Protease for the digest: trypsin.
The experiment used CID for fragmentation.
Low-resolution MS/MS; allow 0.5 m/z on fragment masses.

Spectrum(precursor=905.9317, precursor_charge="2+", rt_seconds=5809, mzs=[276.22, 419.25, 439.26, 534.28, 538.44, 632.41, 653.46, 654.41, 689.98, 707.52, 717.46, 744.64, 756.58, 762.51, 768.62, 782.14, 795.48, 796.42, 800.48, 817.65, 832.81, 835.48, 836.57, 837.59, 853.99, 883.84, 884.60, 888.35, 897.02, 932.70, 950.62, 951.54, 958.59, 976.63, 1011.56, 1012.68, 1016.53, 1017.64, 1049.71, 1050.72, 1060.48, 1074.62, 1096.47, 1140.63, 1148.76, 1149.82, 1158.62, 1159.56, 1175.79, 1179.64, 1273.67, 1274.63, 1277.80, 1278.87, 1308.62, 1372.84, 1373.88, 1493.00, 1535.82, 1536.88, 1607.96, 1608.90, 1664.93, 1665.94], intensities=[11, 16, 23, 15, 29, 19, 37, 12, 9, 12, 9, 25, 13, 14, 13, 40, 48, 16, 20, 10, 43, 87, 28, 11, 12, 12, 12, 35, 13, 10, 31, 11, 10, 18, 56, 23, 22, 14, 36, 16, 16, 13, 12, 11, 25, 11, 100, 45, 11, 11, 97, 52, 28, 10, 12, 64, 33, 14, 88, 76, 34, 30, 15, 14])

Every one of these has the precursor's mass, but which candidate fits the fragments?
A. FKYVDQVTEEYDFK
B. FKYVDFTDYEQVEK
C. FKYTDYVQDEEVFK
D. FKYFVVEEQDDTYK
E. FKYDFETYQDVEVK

Answer B: FKYVDFTDYEQVEK.

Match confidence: very strong
Peak annotations: y5 (632.41); y6 (795.48); y8 (1011.56); y9 (1158.62); y10 (1273.67); y11 (1372.84); y12 (1535.82); b3 (439.26); b4 (538.44); b5 (653.46); b6 (800.48); b8 (1016.53); b9 (1179.64); b10 (1308.62); b13 (1664.93); y9-H2O (1140.63); y2 or b2 (276.22); y12++ or b12++ (768.62); y13++ or b13++ (832.81); parent-H2O++ (897.02); b5 M+1 (654.41); y6 M+1 (796.42); y8 M+1 (1012.68); b8 M+1 (1017.64); y9 M+1 (1159.56); y10 M+1 (1274.63); y11 M+1 (1373.88); y12 M+1 (1536.88); b13 M+1 (1665.94)